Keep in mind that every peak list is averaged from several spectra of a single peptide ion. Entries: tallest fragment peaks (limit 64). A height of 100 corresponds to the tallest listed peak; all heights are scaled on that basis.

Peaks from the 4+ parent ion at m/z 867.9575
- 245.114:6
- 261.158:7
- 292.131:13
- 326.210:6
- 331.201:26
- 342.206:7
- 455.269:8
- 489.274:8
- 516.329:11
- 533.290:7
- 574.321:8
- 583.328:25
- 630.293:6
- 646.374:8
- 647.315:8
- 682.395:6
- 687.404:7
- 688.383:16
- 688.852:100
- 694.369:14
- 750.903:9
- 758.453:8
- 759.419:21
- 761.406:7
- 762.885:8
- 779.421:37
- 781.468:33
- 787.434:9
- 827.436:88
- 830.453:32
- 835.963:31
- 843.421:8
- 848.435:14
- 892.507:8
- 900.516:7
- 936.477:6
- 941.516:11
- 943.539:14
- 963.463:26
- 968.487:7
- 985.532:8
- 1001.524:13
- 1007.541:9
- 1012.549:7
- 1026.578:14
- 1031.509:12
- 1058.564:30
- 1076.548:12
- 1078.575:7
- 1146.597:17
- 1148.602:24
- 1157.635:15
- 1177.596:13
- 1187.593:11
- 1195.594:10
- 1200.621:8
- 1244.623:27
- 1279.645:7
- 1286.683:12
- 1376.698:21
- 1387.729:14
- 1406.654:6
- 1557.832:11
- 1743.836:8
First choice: AAYQNVLTREPANADAILGLTEVDIAAGDKAAAR 0.99
Modified residues: none
Chemical formula: C149H246N44O51
Bond coverage: 17 of 33
Source protein: Cellulose synthase operon protein C (bcsC, P37650)
Taxon: Escherichia coli
Interpreted peaks: {"779.421": "y16++", "830.453": "y9", "835.963": "y17++", "1058.564": "y11", "759.419": "y8", "1146.597": "b10", "688.383": "y7", "1157.635": "y12", "943.539": "y10", "694.369": "y14++", "1387.729": "y14", "292.131": "int(YQ)", "1286.683": "y13", "941.516": "y28+++", "1557.832": "y16", "516.329": "y5", "750.903": "y15++", "985.532": "y20++", "843.421": "b16++", "455.269": "int(QNVL)", "647.315": "b6", "892.507": "y18++", "1012.549": "y30+++", "630.293": "b6-NH3"}

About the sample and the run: Material from Escherichia coli was analysed. Fragmentation type: HCD.